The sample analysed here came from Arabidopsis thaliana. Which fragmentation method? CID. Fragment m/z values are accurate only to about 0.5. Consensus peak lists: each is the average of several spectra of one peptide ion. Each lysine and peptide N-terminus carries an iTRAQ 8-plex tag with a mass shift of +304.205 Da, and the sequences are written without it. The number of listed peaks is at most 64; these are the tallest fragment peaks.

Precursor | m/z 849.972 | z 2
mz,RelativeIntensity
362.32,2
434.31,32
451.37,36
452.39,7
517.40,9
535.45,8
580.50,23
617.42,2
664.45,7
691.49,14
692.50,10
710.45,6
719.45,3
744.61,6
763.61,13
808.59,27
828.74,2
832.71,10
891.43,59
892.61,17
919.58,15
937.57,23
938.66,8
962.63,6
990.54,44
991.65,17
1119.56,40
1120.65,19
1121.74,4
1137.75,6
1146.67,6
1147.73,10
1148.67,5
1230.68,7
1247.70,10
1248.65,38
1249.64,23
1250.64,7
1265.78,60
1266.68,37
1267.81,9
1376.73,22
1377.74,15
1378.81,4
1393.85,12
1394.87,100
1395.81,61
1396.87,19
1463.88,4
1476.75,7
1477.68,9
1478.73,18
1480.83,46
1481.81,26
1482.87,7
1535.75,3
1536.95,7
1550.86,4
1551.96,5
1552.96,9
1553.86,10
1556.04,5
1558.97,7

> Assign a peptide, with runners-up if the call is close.
ETQVEVEEK (near certain)

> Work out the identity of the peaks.
b1	434.31
y1	451.37
y1 isotope	452.39
b2-18	517.40
b2	535.45
y2	580.50
y3-18	691.49
b4-18	744.61
y4	808.59
b5	891.43
b5 isotope	892.61
y5-18	919.58
y5	937.57
y5 isotope	938.66
a6	962.63
b6	990.54
b6 isotope	991.65
b7	1119.56
b7 isotope	1120.65
y7-18	1146.67
y7-17	1147.73
y7-17 isotope	1148.67
b8-18	1230.68
y8-18	1247.70
b8	1248.65
b8 isotope	1249.64
y8	1265.78
y8 isotope	1266.68

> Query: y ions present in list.
y1, y2, y4, y5 and y8.

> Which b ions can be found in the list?
b1, b2, b5, b6, b7 and b8.